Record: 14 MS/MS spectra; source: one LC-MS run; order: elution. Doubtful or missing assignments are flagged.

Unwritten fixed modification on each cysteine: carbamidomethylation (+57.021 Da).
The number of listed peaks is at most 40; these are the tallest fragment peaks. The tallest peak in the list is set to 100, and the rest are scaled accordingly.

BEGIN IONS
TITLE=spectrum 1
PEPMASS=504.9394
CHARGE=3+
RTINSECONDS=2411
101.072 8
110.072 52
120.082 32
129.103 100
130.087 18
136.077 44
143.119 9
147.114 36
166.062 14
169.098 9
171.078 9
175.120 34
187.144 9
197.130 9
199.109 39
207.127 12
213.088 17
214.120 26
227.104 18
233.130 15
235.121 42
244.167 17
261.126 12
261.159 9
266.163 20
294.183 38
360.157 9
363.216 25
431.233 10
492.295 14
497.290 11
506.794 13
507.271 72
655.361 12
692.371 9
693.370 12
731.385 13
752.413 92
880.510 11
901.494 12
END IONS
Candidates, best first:
1) PETAPHKPYVAFR (prob. 99%)
Precursor error: +5.2 ppm | Order not fixed by the main ion series: P1-E2, T3-H6, V10-F12
Assigned peaks:
| m/z | ion |
|---|---|
| 110.07 | imm. H |
| 120.08 | imm. F |
| 136.08 | imm. Y |
| 175.12 | y1 |
| 199.11 | a2 |
| 227.10 | b2 |
| 363.22 | int PHK |
| 431.23 | int PYVA |
| 492.30 | y4 |
| 655.36 | y5 |
| 752.41 | y6 |
| 880.51 | y7 |

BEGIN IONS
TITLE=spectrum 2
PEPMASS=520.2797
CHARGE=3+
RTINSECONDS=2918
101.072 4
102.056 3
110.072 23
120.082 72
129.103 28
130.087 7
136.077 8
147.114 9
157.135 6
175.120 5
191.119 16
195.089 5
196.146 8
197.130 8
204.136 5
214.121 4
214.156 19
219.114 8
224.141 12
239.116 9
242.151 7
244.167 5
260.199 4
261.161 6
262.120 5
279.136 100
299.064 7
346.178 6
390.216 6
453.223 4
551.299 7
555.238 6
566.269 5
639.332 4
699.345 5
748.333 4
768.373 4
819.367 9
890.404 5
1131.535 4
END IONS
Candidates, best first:
1) LALKPEHEAYMVR as its M+2 isotope (prob. 65%)
2) QIDLENTKNDQIK (prob. 5%)
More than one peptide fits the precursor and some of the fragments.
Assigned peaks for the first candidate:
| m/z | ion |
|---|---|
| 102.06 | imm. E |
| 110.07 | imm. H |
| 136.08 | imm. Y |
| 157.14 | a2 |
| 175.12 | y1 |
| 453.22 | y7^2+ |
| 566.27 | y9^2+ |
| 639.33 | y5 |
| 768.37 | y6 |
| 1131.54 | y9 |

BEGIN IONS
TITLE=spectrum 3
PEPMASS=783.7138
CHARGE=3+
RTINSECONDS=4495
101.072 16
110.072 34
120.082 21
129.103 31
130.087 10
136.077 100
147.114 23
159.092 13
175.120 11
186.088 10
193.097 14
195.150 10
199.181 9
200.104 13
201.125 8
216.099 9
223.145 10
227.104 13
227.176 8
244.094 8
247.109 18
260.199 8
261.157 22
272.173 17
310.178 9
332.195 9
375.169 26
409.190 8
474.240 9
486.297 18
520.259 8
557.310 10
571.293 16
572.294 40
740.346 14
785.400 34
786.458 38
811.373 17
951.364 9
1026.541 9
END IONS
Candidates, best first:
1) ILIHNYGASGYGYQAGYGMANK as its M+1 isotope (prob. 90%)
Order not fixed by the main ion series: I3-G10, Y11-Q14, G16-Y17, G18-M19
Assigned peaks:
| m/z | ion |
|---|---|
| 101.07 | imm. Q |
| 110.07 | imm. H |
| 129.10 | y1-H2O |
| 130.09 | y1-NH3 |
| 136.08 | imm. Y |
| 147.11 | y1 |
| 199.18 | a2 |
| 216.10 | int GAS |
| 227.18 | b2 |
| 261.16 | y2 |
| 332.20 | y3 |
| 520.26 | y5 |
| 740.35 | y7 |
| 811.37 | y8 |
| 1026.54 | b10 |

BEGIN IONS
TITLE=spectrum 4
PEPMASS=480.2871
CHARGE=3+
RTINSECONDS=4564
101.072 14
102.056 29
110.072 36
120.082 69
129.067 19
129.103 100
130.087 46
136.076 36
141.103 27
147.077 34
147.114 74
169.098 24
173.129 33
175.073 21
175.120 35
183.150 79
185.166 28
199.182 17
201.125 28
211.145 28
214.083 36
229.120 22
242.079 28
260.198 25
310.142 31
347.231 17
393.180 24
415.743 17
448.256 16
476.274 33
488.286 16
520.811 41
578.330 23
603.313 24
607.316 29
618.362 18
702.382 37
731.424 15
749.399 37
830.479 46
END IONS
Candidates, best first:
1) APILEQHQIFLK as its M+2 isotope (prob. 65%)
Assigned peaks:
| m/z | ion |
|---|---|
| 101.07 | imm. Q |
| 102.06 | imm. E |
| 110.07 | imm. H |
| 120.08 | imm. F |
| 129.10 | y1-H2O |
| 130.09 | y1-NH3 |
| 141.10 | a2 |
| 147.11 | y1 |
| 169.10 | b2 |
| 260.20 | y2 |
| 578.33 | y9^2+ |

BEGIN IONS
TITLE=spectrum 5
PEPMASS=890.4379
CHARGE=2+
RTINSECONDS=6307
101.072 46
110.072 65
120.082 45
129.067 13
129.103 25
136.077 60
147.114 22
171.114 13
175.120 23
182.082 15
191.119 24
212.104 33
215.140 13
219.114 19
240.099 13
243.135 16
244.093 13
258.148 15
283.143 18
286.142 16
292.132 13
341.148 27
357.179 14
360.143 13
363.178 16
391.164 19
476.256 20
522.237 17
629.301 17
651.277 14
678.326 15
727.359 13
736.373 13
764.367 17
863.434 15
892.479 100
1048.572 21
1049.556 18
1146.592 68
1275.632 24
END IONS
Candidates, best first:
1) AFDGIEPSVVLECSGAK as its M+1 isotope (prob. 99%)
Order not fixed by the main ion series: A1-F2, D3-G4, P7-V9, C13-A16
Assigned peaks:
| m/z | ion |
|---|---|
| 120.08 | imm. F |
| 129.10 | y1-H2O |
| 147.11 | y1 |
| 191.12 | a2 |
| 219.11 | b2 |
| 258.15 | y3-NH3 |
| 286.14 | int DGI |
| 391.16 | b4 |
| 522.24 | y5 |
| 651.28 | y6 |
| 764.37 | y7 |
| 863.43 | y8 |
| 1146.59 | y11 |
| 1275.63 | y12 |

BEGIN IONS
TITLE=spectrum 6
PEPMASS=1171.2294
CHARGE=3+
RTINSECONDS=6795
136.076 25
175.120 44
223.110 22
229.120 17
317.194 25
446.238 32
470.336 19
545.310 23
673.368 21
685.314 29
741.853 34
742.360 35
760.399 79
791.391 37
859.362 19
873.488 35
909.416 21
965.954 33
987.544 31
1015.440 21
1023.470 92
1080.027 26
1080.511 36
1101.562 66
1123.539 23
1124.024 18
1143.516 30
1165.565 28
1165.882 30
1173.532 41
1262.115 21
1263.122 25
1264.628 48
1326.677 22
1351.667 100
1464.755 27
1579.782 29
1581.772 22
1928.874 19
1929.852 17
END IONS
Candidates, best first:
1) LDSYENHQRPELVSFDDISYNNLSQVEAAR as its M+2 isotope (prob. 99%)
Order not fixed by the main ion series: L1-D2, S3-H7, P10-E11, S14-D16
Assigned peaks:
| m/z | ion |
|---|---|
| 136.08 | imm. Y |
| 175.12 | y1 |
| 229.12 | b2 |
| 317.19 | y3 |
| 446.24 | y4 |
| 545.31 | y5 |
| 673.37 | y6 |
| 685.31 | b11^2+ |
| 741.85 | b12^2+ |
| 742.36 | b12^2+ iso1 |
| 760.40 | y7 |
| 791.39 | b13^2+ |
| 859.36 | b7 |
| 873.49 | y8 |
| 965.95 | b16^2+ |
| 1023.47 | b17^2+ |
| 1080.03 | b18^2+ |
| 1101.56 | y10 |
| 1123.54 | b19^2+ |
| 1143.52 | b9 |
| 1262.12 | y22^2+ |
| 1264.63 | y11 |
| 1351.67 | y12 |
| 1464.76 | y13 |
| 1579.78 | y14 |
| 1581.77 | b13 |

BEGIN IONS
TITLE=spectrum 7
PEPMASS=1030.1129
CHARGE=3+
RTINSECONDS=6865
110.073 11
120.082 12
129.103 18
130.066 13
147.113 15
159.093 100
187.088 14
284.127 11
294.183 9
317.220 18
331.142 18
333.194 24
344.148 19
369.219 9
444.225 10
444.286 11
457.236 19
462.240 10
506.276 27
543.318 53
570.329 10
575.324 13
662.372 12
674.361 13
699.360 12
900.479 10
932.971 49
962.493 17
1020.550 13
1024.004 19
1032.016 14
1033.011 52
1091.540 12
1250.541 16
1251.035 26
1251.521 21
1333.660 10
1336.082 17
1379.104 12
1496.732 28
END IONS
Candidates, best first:
1) SGWSGINCNLCERDDVCDQFMPEGLK as its M+1 isotope (prob. 55%)
Assigned peaks:
| m/z | ion |
|---|---|
| 120.08 | imm. F |
| 129.10 | y1-H2O |
| 147.11 | y1 |
| 159.09 | imm. W |
| 284.13 | int PEG |
| 317.22 | y3 |
| 331.14 | b3 |
| 444.23 | int WSGI |
| 543.32 | y5 |
| 674.36 | y6 |
| 1250.54 | y20^2+ |
| 1251.04 | y20^2+ iso1 |
| 1379.10 | y23^2+ |

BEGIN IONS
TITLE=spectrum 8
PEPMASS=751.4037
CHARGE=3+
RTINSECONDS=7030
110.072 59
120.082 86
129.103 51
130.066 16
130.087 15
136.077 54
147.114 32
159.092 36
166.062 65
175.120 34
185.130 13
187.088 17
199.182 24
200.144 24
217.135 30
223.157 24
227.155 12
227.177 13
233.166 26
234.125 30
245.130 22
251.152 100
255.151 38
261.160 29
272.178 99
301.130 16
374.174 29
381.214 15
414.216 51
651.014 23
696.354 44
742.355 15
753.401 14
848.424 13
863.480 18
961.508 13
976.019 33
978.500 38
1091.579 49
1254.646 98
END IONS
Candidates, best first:
1) WIPFEVKDEKDQLQLSFK as its M+2 isotope (prob. 60%)
Assigned peaks:
| m/z | ion |
|---|---|
| 120.08 | imm. F |
| 129.10 | y1-H2O |
| 130.09 | y1-NH3 |
| 147.11 | y1 |
| 159.09 | imm. W |
| 272.18 | a2 |
| 381.21 | y3 |
| 651.01 | y16^3+ |
| 961.51 | y8-NH3 |
| 976.02 | y16^2+ |
| 1254.65 | b10-H2O |

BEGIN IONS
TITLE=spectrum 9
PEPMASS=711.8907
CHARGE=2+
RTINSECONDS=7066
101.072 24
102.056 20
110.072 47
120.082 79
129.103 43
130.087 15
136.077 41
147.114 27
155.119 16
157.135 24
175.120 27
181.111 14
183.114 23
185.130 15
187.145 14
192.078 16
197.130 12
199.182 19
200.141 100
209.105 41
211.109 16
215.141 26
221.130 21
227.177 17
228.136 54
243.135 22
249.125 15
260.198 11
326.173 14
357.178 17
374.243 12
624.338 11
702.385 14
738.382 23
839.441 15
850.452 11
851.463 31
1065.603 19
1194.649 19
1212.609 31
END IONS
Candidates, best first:
1) NLETLINSYNLK as its M+1 isotope (prob. 99%)
Order not fixed by the main ion series: N1-L2, T4-L5, S8-Y9
Assigned peaks:
| m/z | ion |
|---|---|
| 102.06 | imm. E |
| 129.10 | y1-H2O |
| 130.09 | y1-NH3 |
| 136.08 | imm. Y |
| 147.11 | y1 |
| 187.15 | int TL-CO |
| 197.13 | int TL-H2O |
| 199.18 | int LI-CO |
| 200.14 | a2 |
| 211.11 | b2-NH3 |
| 215.14 | int TL |
| 227.18 | int LI |
| 228.14 | b2 |
| 243.14 | int LE |
| 260.20 | y2 |
| 357.18 | b3 |
| 374.24 | y3 |
| 624.34 | y5 |
| 702.39 | prec-H2O^2+ |
| 738.38 | y6 |
| 851.46 | y7 |
| 1065.60 | y9 |
| 1194.65 | y10 |

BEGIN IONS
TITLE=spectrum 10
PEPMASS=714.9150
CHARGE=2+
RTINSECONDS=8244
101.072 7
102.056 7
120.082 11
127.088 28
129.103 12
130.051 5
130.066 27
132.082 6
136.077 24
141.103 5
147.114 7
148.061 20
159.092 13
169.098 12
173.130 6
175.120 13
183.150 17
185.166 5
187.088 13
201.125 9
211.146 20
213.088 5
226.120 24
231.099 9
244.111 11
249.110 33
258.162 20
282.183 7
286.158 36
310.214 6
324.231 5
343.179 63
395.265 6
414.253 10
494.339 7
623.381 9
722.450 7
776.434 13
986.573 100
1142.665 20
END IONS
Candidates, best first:
1) VWGVPLPIVYER as its M+1 isotope (prob. 70%)
Assigned peaks:
| m/z | ion |
|---|---|
| 102.06 | imm. E |
| 136.08 | imm. Y |
| 159.09 | imm. W |
| 175.12 | y1 |
| 183.15 | int PL-CO |
| 211.15 | int PL |
| 244.11 | int WG |
| 258.16 | a2 |
| 286.16 | b2 |
| 310.21 | int VPL |
| 324.23 | int LPI |
| 343.18 | b3 |
| 776.43 | y6 |
| 986.57 | y8 |
| 1142.67 | y10 |

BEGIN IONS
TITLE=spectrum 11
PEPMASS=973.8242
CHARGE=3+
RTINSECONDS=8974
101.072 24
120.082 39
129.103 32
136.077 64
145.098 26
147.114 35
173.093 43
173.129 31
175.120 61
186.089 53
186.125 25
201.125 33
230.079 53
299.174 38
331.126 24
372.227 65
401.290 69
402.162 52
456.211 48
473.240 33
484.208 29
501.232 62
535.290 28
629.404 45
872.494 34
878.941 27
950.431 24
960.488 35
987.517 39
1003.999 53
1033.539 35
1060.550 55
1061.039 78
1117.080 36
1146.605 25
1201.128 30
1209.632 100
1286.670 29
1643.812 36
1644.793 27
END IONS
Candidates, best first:
1) ATDNVGQLLSYIENNGNKDQDIDLLR as its M+1 isotope (prob. 98%)
Order not fixed by the main ion series: A1-T2, D3-N4, G6-Q7, E13-N15, G16-K18, Q20-D21, I22-D23
Assigned peaks:
| m/z | ion |
|---|---|
| 101.07 | imm. Q |
| 136.08 | imm. Y |
| 145.10 | a2 |
| 173.09 | b2 |
| 173.13 | int LS-CO |
| 175.12 | y1 |
| 186.09 | int GQ |
| 201.13 | int LS |
| 230.08 | int DN |
| 299.17 | int GQL |
| 331.13 | int TDN |
| 401.29 | y3 |
| 402.16 | b4 |
| 473.24 | a5 |
| 484.21 | b5-NH3 |
| 501.23 | b5 |
| 629.40 | y5 |
| 872.49 | y7 |
| 878.94 | y15^2+ |
| 960.49 | y16^2+ |
| 987.52 | y8 |
| 1004.00 | y17^2+ |
| 1060.55 | y18^2+ |
| 1117.08 | y19^2+ |
| 1201.13 | y21-NH3^2+ |
| 1209.63 | y21^2+ |
| 1286.67 | y11 |
| 1643.81 | y14 |

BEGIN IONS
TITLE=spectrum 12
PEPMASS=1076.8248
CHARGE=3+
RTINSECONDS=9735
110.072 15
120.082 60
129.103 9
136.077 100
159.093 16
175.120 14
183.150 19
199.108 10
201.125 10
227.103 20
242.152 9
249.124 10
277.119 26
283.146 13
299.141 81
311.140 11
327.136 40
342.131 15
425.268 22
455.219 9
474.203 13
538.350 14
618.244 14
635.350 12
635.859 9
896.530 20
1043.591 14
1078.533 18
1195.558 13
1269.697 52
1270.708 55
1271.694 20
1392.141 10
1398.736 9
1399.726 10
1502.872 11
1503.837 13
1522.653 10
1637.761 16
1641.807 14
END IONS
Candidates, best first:
1) YYFEFSPEDFEMNEEPEFGSTIIHLR as its M+2 isotope (prob. 90%)
Order not fixed by the main ion series: E4-S6, P7-M12, N13-E14, P16-E17, G19-I22, H24-L25
Assigned peaks:
| m/z | ion |
|---|---|
| 110.07 | imm. H |
| 120.08 | imm. F |
| 136.08 | imm. Y |
| 175.12 | y1 |
| 199.11 | int PE-CO |
| 227.10 | int PE |
| 249.12 | int FE-CO |
| 277.12 | int FE |
| 283.15 | int YF-CO |
| 299.14 | a2 |
| 311.14 | int YF |
| 327.14 | b2 |
| 342.13 | int PED |
| 425.27 | y3 |
| 474.20 | b3 |
| 538.35 | y4 |
| 618.24 | int PEDFE |
| 635.35 | y11^2+ |
| 896.53 | y8 |
| 1043.59 | y9 |
| 1195.56 | y20^2+ |
| 1269.70 | y11 |
| 1270.71 | y11 iso1 |
| 1398.74 | y12 |
| 1641.81 | y14 |

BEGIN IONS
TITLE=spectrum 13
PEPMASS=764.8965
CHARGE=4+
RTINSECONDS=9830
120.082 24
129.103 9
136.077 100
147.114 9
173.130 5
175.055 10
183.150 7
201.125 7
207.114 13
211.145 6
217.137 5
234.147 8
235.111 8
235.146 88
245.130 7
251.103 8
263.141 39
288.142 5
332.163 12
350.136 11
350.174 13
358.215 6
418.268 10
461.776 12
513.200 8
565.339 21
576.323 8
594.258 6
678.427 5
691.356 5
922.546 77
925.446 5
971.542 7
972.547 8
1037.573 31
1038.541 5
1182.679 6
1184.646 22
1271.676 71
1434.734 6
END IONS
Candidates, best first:
1) VIEIEDDEYLFRVYSFDPFIFALSK as its M+1 isotope (prob. 90%)
Order not fixed by the main ion series: V1-V13, P18-F19, A22-L23
Assigned peaks:
| m/z | ion |
|---|---|
| 120.08 | imm. F |
| 129.10 | y1-H2O |
| 136.08 | imm. Y |
| 147.11 | y1 |
| 201.13 | y4-NH3^2+ |
| 207.11 | int SF-CO |
| 217.14 | int PF-CO |
| 234.15 | y2 |
| 235.11 | int SF |
| 235.15 | int VY-CO |
| 245.13 | int PF |
| 251.10 | int YS |
| 263.14 | int VY |
| 332.16 | int VYS-H2O |
| 350.14 | int SFD |
| 350.17 | int VYS |
| 358.22 | int PFI |
| 418.27 | y4 |
| 461.78 | y8^2+ |
| 513.20 | int YSFD |
| 565.34 | y5 |
| 576.32 | int PFIFA |
| 678.43 | y6 |
| 922.55 | y8 |
| 1037.57 | y9 |
| 1184.65 | y10 |
| 1271.68 | y11 |
| 1434.73 | y12 |

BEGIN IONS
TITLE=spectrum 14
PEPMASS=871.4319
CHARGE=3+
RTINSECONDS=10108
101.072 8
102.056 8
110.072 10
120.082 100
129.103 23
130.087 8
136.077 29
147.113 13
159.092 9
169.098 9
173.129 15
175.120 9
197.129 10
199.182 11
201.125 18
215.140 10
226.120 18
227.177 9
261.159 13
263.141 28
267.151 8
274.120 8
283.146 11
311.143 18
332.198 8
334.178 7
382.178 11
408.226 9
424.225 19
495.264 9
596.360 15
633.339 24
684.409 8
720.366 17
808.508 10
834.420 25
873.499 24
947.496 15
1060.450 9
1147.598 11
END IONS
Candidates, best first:
1) LSMDGPVECALSGFSLLNSPQFNK as its M+1 isotope (prob. 90%)
Order not fixed by the main ion series: L1-S2, M3-A10, L11-F14, S15-L16, P20-Q21
Assigned peaks:
| m/z | ion |
|---|---|
| 101.07 | imm. Q |
| 102.06 | imm. E |
| 120.08 | imm. F |
| 129.10 | y1-H2O |
| 130.09 | y1-NH3 |
| 147.11 | y1 |
| 173.13 | a2 |
| 197.13 | int PV |
| 199.18 | int LL-CO |
| 201.13 | b2 |
| 226.12 | int PQ |
| 227.18 | int LL |
| 261.16 | y2 |
| 408.23 | y3 |
| 633.34 | y5 |
| 720.37 | y6 |
| 834.42 | y7 |
| 947.50 | y8 |
| 1060.45 | b10 |
| 1147.60 | y10 |

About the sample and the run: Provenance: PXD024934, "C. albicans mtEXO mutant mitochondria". Taxonomy: Candida albicans. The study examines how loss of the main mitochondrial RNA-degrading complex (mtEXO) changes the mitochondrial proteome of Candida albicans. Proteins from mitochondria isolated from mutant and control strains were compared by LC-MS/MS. Experimental condition: material: isolated mitochondria; extract: FASP trypsin digest. The digest was prepared with trypsin. The mass spectrometer used was LTQ Orbitrap Elite, with HCD as the fragmentation method.